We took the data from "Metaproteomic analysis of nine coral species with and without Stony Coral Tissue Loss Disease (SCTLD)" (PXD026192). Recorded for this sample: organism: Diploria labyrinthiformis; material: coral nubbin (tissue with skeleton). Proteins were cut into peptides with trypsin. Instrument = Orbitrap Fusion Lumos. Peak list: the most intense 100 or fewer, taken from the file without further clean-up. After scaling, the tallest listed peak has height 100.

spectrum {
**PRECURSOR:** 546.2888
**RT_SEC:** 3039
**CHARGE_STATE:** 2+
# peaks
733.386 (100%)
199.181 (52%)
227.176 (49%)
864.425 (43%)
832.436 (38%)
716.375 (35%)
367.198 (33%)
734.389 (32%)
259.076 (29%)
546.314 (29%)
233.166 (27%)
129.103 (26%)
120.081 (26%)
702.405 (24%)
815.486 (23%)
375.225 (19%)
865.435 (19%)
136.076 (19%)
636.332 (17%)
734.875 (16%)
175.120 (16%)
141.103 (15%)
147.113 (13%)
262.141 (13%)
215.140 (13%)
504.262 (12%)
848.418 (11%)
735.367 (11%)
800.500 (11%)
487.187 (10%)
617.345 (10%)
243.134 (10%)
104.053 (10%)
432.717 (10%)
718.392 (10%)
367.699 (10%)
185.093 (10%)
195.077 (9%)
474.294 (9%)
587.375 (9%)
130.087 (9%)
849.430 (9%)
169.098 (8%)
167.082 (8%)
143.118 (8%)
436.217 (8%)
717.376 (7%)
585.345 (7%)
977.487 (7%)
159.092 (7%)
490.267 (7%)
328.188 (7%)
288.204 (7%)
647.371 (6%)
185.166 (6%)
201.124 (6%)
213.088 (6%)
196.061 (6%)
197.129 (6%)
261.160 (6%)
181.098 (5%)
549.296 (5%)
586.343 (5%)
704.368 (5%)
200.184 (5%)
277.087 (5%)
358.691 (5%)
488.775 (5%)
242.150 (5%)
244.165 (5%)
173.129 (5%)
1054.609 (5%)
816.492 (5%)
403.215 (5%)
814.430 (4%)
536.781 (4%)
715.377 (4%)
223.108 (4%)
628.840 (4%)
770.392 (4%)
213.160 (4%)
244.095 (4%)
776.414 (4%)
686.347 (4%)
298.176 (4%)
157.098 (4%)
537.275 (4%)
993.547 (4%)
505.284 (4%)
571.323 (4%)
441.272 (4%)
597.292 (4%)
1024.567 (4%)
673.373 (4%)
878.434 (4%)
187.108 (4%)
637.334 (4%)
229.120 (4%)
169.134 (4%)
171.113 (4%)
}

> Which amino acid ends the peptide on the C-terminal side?
Lysine, i.e. K.

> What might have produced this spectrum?
  EM(ox)IDLVLDK (99%)

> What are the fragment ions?
ion	m/z
y1	147.11
y2	262.14
y3	375.23
y4	474.29
y5	587.38
y6	702.41
y7	815.49
b2	277.09
y1-18	129.10
y1-17	130.09
b2-64	213.09
b2-18	259.08
b4-18	487.19
immonium M	104.05
y7 iso1	816.49

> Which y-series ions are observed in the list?
y1, y2, y3, y4, y5, y6 and y7.